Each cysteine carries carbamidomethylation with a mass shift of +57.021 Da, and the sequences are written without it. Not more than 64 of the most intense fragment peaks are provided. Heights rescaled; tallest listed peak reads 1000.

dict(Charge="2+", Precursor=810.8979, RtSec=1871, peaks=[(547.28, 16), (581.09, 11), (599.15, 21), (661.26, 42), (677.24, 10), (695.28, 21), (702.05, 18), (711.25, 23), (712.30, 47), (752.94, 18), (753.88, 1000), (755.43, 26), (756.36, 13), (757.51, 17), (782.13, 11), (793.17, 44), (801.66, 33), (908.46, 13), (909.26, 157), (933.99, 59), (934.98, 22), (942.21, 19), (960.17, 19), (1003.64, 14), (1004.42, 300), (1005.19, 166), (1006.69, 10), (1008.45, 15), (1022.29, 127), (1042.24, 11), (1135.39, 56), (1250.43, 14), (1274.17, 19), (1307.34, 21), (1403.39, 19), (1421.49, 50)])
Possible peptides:
* AQNGDLLTFNAEEAK (confidence 0.99)
Error: +1.3 ppm
Bonds covered: 6 of 14
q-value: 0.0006
Protein match: Oligopeptide transport system substrate-binding protein (C8U37_10833, A0A2T5IKW5)
Residues: 365-379
Fragment ions:
599.15: b6
661.26: y6
695.28: b7-NH3
711.25: y13++
712.30: b7
801.66: precursor-H2O++
909.26: y8
1022.29: y9
1135.39: y10
1307.34: y12
1421.49: y13

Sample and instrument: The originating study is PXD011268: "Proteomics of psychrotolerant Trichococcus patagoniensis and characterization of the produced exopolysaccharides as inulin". Taxonomy: Trichococcus patagoniensis. Sample conditions: strain: DSM 18806T; material: cells; treatment: growth at 30 °C; extract: French press lysate, in-gel tryptic digest; fraction: gel slice a. The protease here was trypsin. Acquisition: CID on LTQ Orbitrap. Fragments were measured at unit resolution, so match them within 0.5 m/z.